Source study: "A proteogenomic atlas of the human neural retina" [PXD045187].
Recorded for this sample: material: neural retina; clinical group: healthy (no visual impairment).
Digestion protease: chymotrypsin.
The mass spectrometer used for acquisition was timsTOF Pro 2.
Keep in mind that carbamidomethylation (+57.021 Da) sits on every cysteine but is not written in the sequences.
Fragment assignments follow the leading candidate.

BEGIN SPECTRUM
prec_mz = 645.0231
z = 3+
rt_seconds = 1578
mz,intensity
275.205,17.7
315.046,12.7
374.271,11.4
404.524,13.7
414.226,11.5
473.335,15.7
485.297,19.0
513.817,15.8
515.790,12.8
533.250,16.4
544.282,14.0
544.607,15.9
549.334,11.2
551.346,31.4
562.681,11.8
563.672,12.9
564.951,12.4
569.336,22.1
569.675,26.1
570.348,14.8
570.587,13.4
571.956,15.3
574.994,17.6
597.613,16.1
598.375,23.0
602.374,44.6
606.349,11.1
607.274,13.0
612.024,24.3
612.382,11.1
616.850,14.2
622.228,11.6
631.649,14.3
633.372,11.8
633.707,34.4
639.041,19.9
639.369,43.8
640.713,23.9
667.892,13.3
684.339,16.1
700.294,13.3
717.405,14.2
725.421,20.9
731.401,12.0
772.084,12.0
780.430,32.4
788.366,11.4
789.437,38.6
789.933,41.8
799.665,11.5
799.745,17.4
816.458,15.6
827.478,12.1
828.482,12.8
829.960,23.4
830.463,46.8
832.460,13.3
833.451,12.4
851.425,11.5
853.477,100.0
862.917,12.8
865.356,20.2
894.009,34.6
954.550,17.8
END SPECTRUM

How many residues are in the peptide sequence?
Peptide length = 16 residues.

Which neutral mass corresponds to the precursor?
The expression (m/z − 1.00728) × 3 evaluates to 1932.047 Da.

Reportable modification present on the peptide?
No, none to report.

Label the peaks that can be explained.
b9(2+) at 551.346, b5 at 598.375, y5 at 602.374, parent-18(3+) at 639.041, parent-17(3+) at 639.369, y6 at 731.401, b13(2+) at 780.430, y13(2+) at 789.437, y13(2+) iso1 at 789.933, b14(2+) at 829.960, y7 at 832.460, y7 iso1 at 833.451, y14(2+) at 853.477, b15(2+) at 894.009, b8 at 954.550

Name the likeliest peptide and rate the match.
VQKEILDKFTEEVVKQ
Assignment confidence: confident, 99%

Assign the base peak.
The annotation at m/z 853.477 is y14(2+), which stands for the last 14 residues (KEILDKFTEEVVKQ), charge 2+.